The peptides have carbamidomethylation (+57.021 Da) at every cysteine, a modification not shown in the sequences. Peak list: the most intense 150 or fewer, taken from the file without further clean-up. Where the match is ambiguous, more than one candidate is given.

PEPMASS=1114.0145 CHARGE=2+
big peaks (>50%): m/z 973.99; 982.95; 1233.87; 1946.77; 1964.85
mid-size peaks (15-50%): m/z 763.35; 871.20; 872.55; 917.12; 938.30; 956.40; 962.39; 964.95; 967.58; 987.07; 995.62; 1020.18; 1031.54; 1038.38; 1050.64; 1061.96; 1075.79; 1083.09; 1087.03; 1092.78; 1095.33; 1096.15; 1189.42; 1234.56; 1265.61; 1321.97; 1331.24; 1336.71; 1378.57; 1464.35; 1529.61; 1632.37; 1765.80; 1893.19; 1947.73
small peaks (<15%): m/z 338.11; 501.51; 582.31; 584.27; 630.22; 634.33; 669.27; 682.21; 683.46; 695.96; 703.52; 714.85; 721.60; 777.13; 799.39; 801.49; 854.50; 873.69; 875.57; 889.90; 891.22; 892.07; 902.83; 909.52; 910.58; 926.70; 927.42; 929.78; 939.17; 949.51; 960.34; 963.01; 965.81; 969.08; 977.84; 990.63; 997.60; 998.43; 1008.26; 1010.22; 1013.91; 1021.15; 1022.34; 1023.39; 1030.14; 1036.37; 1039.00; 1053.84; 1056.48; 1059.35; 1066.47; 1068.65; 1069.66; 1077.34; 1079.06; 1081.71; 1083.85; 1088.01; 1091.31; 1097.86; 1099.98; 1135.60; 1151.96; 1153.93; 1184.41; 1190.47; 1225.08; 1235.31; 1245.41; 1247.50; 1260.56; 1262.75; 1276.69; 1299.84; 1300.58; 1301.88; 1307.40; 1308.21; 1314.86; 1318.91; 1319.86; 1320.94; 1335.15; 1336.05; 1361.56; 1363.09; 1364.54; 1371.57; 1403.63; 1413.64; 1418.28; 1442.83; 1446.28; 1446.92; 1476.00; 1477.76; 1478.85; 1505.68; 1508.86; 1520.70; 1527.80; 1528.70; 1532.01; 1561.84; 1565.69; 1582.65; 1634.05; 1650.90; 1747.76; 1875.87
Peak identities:
y(7)	891.22
y(8)	962.39
y(11)	1189.42
y(12)	1260.56
y(14)	1561.84
b(8)	967.58
b(9)	1038.38
b(10)	1095.33
b(12)	1265.61
b(13)	1336.71
b(15)	1650.90
b(16)	1765.80
b(18)	1964.85
b(18)^2	982.95
b(8)-H2O	949.51
b(10)-H2O	1077.34
b(11)-NH3	1135.60
b(12)-H2O	1247.50
b(16)-H2O	1747.76
b(17)-H2O	1875.87
b(18)-H2O	1946.77
y(6) or b(7)-H2O	763.35
y(11) M+1	1190.47
b(18)-H2O M+1	1947.73
Possible identities:
* EHQGTIDWAGGLAQWDQAPF, probability 99%
Modifications: none
Formula: C101H139N27O31
Share of listed intensity explained: 26%
Bond coverage: 9 of 19
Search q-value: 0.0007
Neutral mass: 2226.014 Da

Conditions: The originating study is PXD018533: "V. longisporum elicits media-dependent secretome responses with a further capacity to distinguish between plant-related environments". The analysed material came from Verticillium longisporum. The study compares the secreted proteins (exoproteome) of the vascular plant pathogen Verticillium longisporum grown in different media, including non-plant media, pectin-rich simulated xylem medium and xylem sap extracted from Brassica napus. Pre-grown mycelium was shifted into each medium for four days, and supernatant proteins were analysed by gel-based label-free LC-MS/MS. Recorded for this sample: strain: Vl43; material: culture supernatant (exoproteome); medium: simulated xylem medium; time: 4 days in test medium after 4 days pre-culture. The proteins were cleaved with trypsin. The instrument was LTQ Orbitrap Velos, and the fragmentation method was CID. Fragment tolerance: 0.5 m/z.